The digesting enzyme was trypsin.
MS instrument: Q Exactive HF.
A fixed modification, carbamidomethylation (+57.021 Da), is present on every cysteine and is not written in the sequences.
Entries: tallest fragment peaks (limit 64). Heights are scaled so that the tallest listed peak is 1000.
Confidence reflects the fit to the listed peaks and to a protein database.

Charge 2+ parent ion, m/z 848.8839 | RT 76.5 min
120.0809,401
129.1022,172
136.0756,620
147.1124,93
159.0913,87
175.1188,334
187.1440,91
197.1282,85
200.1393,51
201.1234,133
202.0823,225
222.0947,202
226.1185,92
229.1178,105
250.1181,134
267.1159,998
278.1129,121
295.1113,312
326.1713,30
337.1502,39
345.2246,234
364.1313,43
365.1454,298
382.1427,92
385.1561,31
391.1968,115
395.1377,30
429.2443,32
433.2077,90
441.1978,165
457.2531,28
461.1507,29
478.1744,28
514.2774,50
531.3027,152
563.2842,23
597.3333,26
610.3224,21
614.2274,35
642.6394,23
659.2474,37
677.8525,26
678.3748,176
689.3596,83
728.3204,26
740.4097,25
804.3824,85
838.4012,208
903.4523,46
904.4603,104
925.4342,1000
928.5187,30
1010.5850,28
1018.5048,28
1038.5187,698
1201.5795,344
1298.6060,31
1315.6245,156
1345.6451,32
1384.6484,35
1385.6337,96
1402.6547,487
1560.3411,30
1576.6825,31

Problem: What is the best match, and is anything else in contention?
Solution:
- MYSNYLSCFWGLR [99%]

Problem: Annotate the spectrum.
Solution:
120.0809: Imm-F
136.0756: Imm-Y
159.0913: Imm-W
175.1188: y1
201.1234: internal LS
202.0823: internal SN
250.1181: internal NY-CO
267.1159: a2
278.1129: internal NY
295.1113: b2
345.2246: y3
364.1313: b3-H2O
365.1454: internal YSN
382.1427: b3
391.1968: internal NYL
395.1377: internal SCF
478.1744: b4-H2O
514.2774: y4-NH3
531.3027: y4
659.2474: b5
678.3748: y5
838.4012: y6
925.4342: y7
1038.5187: y8
1201.5795: y9
1298.6060: y10-NH3
1315.6245: y10
1384.6484: y11-H2O
1385.6337: y11-NH3
1402.6547: y11